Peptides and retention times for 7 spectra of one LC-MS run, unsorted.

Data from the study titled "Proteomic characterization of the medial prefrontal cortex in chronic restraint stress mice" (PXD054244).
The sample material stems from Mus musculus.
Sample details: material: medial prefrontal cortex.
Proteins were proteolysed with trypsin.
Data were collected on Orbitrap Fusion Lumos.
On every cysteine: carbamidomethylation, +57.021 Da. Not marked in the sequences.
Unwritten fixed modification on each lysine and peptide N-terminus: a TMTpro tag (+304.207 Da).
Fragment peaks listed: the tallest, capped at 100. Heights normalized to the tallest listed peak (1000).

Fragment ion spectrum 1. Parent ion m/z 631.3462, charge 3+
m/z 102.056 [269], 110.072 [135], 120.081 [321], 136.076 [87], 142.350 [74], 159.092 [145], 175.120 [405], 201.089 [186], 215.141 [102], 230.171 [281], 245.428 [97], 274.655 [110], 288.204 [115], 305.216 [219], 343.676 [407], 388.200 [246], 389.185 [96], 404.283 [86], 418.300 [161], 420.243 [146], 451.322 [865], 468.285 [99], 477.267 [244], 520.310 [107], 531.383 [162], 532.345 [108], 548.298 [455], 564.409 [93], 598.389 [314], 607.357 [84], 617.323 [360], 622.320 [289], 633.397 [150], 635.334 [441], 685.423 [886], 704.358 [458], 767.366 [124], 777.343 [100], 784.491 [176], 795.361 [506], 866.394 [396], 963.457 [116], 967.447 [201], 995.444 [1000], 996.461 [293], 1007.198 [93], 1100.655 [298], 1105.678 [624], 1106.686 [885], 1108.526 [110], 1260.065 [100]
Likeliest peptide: DGASCAELVSFK, 0.99
Labelled peaks: 451.322 y1 | 598.389 y2 | 685.423 y3 | 784.491 y4 | 420.243 b1 | 477.267 b2 | 548.298 b3 | 635.334 b4 | 795.361 b5 | 866.394 b6 | 995.444 b7 | 1108.526 b8 | 617.323 b4-H2O | 777.343 b5-H2O | 520.310 a3 | 767.366 a5 | 967.447 a7 | 201.089 internal AE | 102.056 immonium E | 120.081 immonium F | 305.216 cleaved tag
Recorded at 41.0 min

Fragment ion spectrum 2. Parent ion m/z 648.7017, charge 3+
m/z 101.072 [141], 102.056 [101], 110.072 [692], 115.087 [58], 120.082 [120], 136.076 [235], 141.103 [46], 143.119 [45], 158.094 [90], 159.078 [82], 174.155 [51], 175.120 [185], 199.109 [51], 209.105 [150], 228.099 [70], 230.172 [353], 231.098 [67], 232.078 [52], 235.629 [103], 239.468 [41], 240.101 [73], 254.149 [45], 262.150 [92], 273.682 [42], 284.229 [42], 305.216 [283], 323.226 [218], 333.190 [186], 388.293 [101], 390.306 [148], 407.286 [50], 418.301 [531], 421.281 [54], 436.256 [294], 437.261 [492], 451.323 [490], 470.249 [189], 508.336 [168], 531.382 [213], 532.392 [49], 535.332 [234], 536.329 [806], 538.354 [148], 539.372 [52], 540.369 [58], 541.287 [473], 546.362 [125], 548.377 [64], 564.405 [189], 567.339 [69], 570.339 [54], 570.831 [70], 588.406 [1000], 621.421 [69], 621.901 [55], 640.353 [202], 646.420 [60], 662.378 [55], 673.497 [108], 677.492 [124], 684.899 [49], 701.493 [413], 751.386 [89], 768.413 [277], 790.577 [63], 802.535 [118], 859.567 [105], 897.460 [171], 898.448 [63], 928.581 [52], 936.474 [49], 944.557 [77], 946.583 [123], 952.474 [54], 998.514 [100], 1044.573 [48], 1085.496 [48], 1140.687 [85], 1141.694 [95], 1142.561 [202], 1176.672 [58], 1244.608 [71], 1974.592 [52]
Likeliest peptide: LLGLTGSTEQVAHASR, 0.99
Labelled peaks: 175.120 y1 | 262.150 y2 | 333.190 y3 | 470.249 y4 | 235.629 y4++ | 541.287 y5 | 640.353 y6 | 768.413 y7 | 897.460 y8 | 998.514 y9 | 1142.561 y11 | 418.301 b1 | 531.382 b2 | 588.406 b3 | 701.493 b4 | 802.535 b5 | 859.567 b6 | 946.583 b7 | 1176.672 b9 | 158.094 y1-NH3 | 751.386 y7-NH3 | 928.581 b7-H2O | 390.306 a1 | 673.497 a4 | 159.078 internal TG | 209.105 internal AH | 231.098 internal TE | 101.072 immonium Q | 102.056 immonium E | 110.072 immonium H | 305.216 cleaved tag
Recorded at 36.0 min

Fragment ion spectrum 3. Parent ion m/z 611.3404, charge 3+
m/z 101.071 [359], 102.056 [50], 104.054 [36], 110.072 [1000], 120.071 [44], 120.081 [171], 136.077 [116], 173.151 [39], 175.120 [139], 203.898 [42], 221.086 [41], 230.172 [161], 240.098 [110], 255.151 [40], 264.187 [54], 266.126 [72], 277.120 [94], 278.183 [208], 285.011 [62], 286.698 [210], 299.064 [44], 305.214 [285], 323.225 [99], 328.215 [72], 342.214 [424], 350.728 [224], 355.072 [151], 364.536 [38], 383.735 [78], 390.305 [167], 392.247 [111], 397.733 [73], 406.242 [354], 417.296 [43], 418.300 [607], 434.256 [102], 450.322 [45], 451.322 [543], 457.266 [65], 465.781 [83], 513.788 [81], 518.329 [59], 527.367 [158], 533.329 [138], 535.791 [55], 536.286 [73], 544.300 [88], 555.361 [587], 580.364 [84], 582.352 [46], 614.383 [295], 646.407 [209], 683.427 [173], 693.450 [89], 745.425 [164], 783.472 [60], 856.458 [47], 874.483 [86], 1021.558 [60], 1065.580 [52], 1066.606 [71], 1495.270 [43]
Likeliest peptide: LHQQFEMYK, 0.99
Labelled peaks: 451.322 y1 | 614.383 y2 | 745.425 y3 | 874.483 y4 | 418.300 b1 | 555.361 b2 | 278.183 b2++ | 683.427 b3 | 342.214 b3++ | 406.242 b4++ | 544.300 b6++ | 856.458 y4-H2O | 397.733 b4-NH3++ | 535.791 b6-NH3++ | 390.305 a1 | 527.367 a2 | 266.126 internal HQ | 277.120 internal FE | 101.071 immonium Q | 102.056 immonium E | 104.054 immonium M | 110.072 immonium H | 120.081 immonium F | 136.077 immonium Y | 305.214 cleaved tag
Recorded at 33.8 min

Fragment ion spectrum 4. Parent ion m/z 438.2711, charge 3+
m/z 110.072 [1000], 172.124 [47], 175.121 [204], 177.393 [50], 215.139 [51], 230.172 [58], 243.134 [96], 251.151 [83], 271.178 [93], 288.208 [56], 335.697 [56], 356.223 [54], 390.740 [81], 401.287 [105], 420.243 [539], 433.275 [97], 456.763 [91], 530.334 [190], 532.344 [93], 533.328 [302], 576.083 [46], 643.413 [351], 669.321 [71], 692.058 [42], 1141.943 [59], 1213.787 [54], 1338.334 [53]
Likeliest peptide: DLHLEILR, 0.99
Labelled peaks: 175.121 y1 | 288.208 y2 | 401.287 y3 | 530.334 y4 | 643.413 y5 | 390.740 y6++ | 420.243 b1 | 533.328 b2 | 335.697 b3++ | 456.763 b5++ | 271.178 y2-NH3 | 215.139 internal LE-CO | 243.134 internal LE | 251.151 internal LH | 110.072 immonium H
Recorded at 38.9 min

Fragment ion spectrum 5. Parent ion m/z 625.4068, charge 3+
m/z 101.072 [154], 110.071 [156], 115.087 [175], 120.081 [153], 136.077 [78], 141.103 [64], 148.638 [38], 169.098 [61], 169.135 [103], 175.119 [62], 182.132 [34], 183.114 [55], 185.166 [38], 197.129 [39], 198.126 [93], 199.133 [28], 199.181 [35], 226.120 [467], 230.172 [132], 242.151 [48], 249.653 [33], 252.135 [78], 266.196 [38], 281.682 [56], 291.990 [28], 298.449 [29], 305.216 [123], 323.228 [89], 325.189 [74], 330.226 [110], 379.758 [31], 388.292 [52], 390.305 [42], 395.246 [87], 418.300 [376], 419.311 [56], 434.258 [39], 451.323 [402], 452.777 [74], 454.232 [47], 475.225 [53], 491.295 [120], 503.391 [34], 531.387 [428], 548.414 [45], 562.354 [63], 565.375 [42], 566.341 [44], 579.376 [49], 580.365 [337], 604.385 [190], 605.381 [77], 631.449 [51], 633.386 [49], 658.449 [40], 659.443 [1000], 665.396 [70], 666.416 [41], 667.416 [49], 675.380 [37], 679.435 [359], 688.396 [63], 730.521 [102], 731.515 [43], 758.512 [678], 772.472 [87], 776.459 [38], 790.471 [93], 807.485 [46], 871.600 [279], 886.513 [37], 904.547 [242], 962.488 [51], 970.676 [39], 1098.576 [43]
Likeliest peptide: LLQVLVPQVEK, 0.99
Labelled peaks: 451.323 y1 | 580.365 y2 | 679.435 y3 | 807.485 y4 | 904.547 y5 | 452.777 y5++ | 418.300 b1 | 531.387 b2 | 659.443 b3 | 758.512 b4 | 871.600 b5 | 970.676 b6 | 562.354 y2-H2O | 281.682 y2-H2O++ | 790.471 y4-NH3 | 395.246 y4-H2O++ | 390.305 a1 | 503.391 a2 | 631.449 a3 | 730.521 a4 | 169.135 internal VP-CO | 197.129 internal VP | 198.126 internal PQ-CO | 226.120 internal PQ | 242.151 internal LQ | 325.189 internal VPQ | 454.232 internal PQVE | 101.072 immonium Q | 305.216 cleaved tag
Recorded at 54.8 min

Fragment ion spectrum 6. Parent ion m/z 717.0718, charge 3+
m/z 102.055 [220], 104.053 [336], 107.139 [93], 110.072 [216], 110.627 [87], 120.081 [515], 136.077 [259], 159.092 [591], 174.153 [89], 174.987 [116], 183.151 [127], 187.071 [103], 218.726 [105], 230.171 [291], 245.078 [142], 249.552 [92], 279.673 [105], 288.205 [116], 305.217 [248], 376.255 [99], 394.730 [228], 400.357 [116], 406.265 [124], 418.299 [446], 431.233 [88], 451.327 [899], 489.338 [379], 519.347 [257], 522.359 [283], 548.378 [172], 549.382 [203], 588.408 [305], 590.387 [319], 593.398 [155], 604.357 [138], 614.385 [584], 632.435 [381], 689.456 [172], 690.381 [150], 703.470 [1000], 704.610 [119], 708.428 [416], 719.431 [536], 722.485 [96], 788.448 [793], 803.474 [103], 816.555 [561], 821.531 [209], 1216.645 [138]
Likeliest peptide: ITLALMEDTGWYK, 0.99
Labelled peaks: 451.327 y1 | 614.385 y2 | 418.299 b1 | 519.347 b2 | 632.435 b3 | 703.470 b4 | 816.555 b5 | 102.055 immonium E | 104.053 immonium M | 136.077 immonium Y | 159.092 immonium W | 305.217 cleaved tag
Recorded at 58.2 min

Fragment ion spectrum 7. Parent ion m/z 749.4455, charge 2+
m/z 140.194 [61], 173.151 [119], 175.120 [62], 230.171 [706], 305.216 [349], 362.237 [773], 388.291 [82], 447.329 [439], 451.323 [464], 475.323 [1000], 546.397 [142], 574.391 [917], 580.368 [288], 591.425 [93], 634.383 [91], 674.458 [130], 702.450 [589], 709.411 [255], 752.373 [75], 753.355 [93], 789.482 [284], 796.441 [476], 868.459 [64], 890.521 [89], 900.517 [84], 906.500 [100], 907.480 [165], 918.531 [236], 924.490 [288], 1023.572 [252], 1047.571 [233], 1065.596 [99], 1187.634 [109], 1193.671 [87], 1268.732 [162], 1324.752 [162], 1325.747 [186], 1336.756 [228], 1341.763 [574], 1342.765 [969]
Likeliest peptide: GIVQSEEK, 0.99
Labelled peaks: 451.323 y1 | 580.368 y2 | 709.411 y3 | 796.441 y4 | 1023.572 y6 | 362.237 b1 | 475.323 b2 | 574.391 b3 | 702.450 b4 | 789.482 b5 | 918.531 b6 | 1047.571 b7 | 906.500 y5-H2O | 907.480 y5-NH3 | 900.517 b6-H2O | 447.329 a2 | 546.397 a3 | 674.458 a4 | 305.216 cleaved tag
Recorded at 26.5 min